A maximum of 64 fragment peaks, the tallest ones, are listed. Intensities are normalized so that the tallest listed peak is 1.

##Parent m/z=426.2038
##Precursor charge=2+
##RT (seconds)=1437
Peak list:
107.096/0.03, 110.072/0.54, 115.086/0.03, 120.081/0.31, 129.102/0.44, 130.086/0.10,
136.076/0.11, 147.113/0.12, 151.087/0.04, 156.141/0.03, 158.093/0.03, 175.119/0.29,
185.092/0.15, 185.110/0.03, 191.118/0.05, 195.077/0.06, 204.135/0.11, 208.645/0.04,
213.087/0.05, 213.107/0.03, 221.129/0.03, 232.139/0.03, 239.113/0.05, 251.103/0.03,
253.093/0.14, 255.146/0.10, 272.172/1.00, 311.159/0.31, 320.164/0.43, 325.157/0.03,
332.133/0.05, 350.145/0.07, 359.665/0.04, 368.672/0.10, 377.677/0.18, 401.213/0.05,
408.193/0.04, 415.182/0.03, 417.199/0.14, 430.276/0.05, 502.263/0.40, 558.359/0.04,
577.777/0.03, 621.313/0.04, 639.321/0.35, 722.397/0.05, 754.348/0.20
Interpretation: PDHTEPR
Confidence: secure
Other contenders: none found
Formula: C35H54N12O13
Precursor mass error: -0.3 ppm
Explained intensity: 72%
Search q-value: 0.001
Neutral mass: 850.393 Da
Cleavage: one end was not made by the enzyme
Order not fixed by the main ion series: none
What each peak is:
mz,ion
175.119,y1 +R
272.172,y2 +P
401.213,y3 +E
502.263,y4 +T
639.321,y5 +H
320.164,y5++
754.348,y6 +D
377.677,y6++
213.087,b2 +PD
350.145,b3 +H
158.093,y1-NH3
255.146,y2-NH3
621.313,y5-H2O
311.159,y5-H2O++
368.672,y6-H2O++
195.077,b2-H2O
332.133,b3-H2O
185.092,a2
417.199,precursor-H2O++
239.113,HT internal
253.093,DH internal
110.072,H immonium

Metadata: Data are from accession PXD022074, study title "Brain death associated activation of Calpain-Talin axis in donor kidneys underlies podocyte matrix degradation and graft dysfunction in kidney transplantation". The sample originates from Homo sapiens. Conditions of this sample: run type: fraction series; material: kidney cortex biopsy, pooled; fraction: gel slice 13. Digested with trypsin. MS used: Q Exactive HF.